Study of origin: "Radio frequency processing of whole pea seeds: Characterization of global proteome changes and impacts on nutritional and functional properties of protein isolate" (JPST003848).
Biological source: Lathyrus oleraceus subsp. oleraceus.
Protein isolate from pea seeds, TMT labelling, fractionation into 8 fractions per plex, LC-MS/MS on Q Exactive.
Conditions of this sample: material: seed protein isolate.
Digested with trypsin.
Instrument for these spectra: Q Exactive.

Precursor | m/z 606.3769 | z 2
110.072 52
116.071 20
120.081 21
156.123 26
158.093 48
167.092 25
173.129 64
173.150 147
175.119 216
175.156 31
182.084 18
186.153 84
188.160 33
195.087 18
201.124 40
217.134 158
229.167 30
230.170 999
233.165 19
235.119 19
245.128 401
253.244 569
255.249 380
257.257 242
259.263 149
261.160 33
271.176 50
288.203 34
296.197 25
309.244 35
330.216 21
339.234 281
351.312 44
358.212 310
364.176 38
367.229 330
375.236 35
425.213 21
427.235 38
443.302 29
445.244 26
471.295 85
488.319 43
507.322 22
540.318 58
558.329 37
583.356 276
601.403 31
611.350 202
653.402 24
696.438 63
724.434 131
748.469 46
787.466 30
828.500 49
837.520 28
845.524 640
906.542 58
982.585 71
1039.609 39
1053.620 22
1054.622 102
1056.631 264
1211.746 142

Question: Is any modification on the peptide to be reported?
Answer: Yes, this peptide carries a TMT 6/10/11-plex tag on the N-terminus.

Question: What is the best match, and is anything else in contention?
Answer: [TMT6plex]-HPFILSIR 99%

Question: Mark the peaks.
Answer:
- 175.119: y1 +R
- 288.203: y2 +I
- 375.236: y3 +S
- 488.319: y4 +L
- 601.403: y5 +I
- 748.469: y6 +F
- 845.524: y7 +P
- 367.229: b1 +[TMT6plex]-H
- 611.350: b3 +PF
- 724.434: b4 +I
- 837.520: b5 +L
- 158.093: y1-NH3
- 271.176: y2-NH3
- 358.212: y3-NH3
- 471.295: y4-NH3
- 828.500: y7-NH3
- 906.542: b6-H2O
- 339.234: a1
- 583.356: a3
- 696.438: a4
- 1211.746: prec
- 558.329: int. PFILS
- 110.072: H immonium
- 120.081: F immonium
- 230.170: whole tag

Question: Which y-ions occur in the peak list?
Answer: y1, y2, y3, y4, y5, y6 and y7.

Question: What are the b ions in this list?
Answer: b1, b3, b4 and b5.

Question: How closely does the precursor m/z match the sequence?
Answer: The computed m/z is 606.3767; the error is therefore +0.3 ppm.